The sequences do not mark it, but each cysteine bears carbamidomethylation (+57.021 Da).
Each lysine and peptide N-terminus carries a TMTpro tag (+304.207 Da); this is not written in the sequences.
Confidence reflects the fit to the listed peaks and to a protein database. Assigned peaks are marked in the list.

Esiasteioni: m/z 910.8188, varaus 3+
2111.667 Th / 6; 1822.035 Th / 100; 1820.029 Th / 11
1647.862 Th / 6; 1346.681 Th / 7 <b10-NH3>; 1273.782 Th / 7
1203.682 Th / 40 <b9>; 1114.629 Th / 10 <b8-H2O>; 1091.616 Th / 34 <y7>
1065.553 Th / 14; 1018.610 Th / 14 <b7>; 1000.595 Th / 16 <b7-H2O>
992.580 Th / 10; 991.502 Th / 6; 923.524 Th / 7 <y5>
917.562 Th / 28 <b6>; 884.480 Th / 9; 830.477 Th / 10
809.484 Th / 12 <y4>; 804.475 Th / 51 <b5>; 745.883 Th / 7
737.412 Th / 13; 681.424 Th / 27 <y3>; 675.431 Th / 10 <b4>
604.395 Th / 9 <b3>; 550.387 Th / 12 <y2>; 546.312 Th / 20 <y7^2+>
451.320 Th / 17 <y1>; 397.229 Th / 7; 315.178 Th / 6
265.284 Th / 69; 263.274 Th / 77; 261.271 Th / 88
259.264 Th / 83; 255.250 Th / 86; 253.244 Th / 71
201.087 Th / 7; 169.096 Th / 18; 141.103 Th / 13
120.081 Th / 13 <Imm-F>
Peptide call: LSVAEITNACFEPANQMVK
Confidence: 99%
Modified residues: only the fixed ones | Molecular formula: C107[13C]14H198N26[15N]4O36S2 | Intensity explained: 31% | Observed mass: 2729.435 Da | Peptide ends: one end was not made by the enzyme | Order not shown by the fragments: L1-V3, N8-A9, C10-E12, P13-A14

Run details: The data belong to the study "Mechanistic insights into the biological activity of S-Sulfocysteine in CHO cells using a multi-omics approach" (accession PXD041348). Taxonomy: Cricetulus griseus. Experimental condition: run type: fraction series; strain: CHO-K1 GS; material: cells; extract: tryptic peptides, high pH reversed-phase fraction; fraction: fraction 3. Enzyme used for proteolysis: trypsin. The instrument was timsTOF Pro.